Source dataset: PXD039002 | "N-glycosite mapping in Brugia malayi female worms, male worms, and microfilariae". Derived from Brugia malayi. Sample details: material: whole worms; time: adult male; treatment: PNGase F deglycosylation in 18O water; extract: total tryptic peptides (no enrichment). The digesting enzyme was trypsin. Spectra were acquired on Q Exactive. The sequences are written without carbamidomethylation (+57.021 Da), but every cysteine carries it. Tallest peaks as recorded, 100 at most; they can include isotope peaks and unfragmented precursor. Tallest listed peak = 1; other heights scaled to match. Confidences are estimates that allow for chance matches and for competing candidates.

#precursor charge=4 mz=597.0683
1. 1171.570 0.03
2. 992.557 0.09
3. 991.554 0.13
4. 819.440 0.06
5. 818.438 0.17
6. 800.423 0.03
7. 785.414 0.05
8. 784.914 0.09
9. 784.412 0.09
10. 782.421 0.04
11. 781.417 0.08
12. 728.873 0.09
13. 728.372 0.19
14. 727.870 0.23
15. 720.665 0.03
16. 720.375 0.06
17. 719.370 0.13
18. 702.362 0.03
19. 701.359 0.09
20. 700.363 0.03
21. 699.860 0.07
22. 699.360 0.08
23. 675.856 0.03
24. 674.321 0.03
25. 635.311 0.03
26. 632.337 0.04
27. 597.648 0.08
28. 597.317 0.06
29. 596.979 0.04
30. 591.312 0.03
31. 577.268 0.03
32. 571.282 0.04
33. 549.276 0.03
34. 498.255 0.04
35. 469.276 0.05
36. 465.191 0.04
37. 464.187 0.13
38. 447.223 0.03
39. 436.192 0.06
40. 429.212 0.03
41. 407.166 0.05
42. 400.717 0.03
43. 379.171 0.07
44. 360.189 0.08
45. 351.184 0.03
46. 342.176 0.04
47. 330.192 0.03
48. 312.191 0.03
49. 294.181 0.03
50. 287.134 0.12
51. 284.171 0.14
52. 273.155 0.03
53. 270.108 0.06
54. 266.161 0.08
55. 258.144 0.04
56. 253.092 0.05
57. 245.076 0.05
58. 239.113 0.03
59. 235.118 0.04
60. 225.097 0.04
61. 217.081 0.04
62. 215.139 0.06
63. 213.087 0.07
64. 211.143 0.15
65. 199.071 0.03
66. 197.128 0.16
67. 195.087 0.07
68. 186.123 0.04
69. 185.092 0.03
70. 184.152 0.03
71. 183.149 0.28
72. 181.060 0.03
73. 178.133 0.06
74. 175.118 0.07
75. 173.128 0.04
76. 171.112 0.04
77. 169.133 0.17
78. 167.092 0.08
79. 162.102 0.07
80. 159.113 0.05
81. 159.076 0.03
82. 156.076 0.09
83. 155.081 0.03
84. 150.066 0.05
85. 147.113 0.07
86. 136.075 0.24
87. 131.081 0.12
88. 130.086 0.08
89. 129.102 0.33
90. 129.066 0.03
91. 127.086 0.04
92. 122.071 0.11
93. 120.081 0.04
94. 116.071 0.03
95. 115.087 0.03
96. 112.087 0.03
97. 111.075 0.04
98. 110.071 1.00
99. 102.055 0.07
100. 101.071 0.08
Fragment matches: 110.071 = immonium H; 111.075 = immonium H M+1; 127.086 = int(GP-CO); 129.102 = y1-H2O; 130.086 = y1-NH3; 136.075 = immonium Y; 147.113 = y1; 155.081 = int(GP); 167.092 = int(GH-CO); 169.133 = int(PV-CO); 171.112 = int(IG); 183.149 = int(PL-CO); 184.152 = int(PL-CO) M+1; 185.092 = int(PD-CO); 186.123 = int(GK); 195.087 = int(GH); 197.128 = int(PV); 211.143 = int(PL); 213.087 = int(PD); 215.139 = int(IT); 225.097 = int(DH-CO); 235.118 = int(HP); 253.092 = int(DH); 266.161 = y2-H2O; 270.108 = int(GPD); 273.155 = b3; 284.171 = y2; 294.181 = int(PIT-H2O); 312.191 = int(PIT); 351.184 = b7-H2O++; 360.189 = b7++; 400.717 = b8-H2O++; 407.166 = int(PDGH); 447.223 = int(PVYS); 469.276 = b5; 498.255 = int(PITAD); 571.282 = y5; 632.337 = b6; 635.311 = int(PITADH); 699.360 = y13++; 699.860 = y13++ M+1; 700.363 = y13++ M+2; 719.370 = b7; 720.375 = b7 M+1; 727.870 = y14++; 728.372 = y14++ M+1; 728.873 = y14++ M+2; 781.417 = y7; 782.421 = y7 M+1; 784.412 = y15++; 784.914 = y15++ M+1; 785.414 = y15++ M+2; 800.423 = b8-H2O; 818.438 = b8; 819.440 = b8 M+1; 991.554 = y9; 992.557 = y9 M+1
Top candidate: SGKPVYSVIGPDGHPLPITADHK (0.99)
Molecular formula: C108H169N29O32 | Monoisotopic mass: 2384.2488 Da | Matched intensity: 72% | Source protein: Uncharacterized protein (Bma-dig-1, A0A4E9F4E4) | Neutral mass: 2384.244 Da